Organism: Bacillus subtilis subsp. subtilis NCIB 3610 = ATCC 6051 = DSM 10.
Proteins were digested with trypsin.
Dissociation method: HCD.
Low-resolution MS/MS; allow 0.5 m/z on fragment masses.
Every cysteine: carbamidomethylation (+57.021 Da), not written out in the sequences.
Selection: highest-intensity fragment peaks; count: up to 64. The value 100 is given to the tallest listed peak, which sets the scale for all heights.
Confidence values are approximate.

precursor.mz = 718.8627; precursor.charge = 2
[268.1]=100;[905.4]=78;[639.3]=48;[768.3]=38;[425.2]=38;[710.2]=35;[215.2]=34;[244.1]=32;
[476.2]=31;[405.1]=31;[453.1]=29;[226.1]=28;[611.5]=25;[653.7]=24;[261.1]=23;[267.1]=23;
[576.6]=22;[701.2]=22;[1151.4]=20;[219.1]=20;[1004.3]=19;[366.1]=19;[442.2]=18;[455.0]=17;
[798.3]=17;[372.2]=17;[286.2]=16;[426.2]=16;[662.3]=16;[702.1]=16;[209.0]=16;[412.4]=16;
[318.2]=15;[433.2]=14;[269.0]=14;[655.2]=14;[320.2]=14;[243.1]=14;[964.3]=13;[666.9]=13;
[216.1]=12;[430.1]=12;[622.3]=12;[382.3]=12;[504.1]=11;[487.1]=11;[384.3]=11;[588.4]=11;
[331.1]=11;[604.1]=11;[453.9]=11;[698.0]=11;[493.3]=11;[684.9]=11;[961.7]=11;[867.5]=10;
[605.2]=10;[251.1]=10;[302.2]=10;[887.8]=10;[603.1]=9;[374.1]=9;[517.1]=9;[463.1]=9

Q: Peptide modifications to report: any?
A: No modifications to list.

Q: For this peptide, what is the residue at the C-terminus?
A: Lysine, i.e. K.

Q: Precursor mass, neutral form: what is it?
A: 1435.711 Da [(m/z − 1.00728) × 2].

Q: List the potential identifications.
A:
* LTAFVHEYSQNK (confidence 99%)

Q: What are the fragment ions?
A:
215.2	b(2)
243.1	y(2)-H2O
244.1	y(2)-NH3
261.1	y(2)
268.1	b(3)-H2O
286.2	b(3)
372.2	y(3)-NH3
405.1	a(4)
433.2	b(4)
453.1	y(7)²⁺
476.2	y(4)
622.3	y(5)-NH3
639.3	y(5)
662.3	y(11)²⁺
710.2	precursor-H2O²⁺
768.3	y(6)
798.3	b(7)
905.4	y(7)
1004.3	y(8)
1151.4	y(9)

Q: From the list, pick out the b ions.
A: b2, b3, b4 and b7.

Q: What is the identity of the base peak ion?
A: The ion b(3)-H2O accounts for m/z 268.1: the first 3 residues (LTA), charge 1+ after loss of water.

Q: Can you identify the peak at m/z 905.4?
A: You are looking at y(7) at m/z 905.4, which corresponds to the last 7 residues (HEYSQNK), charge 1+.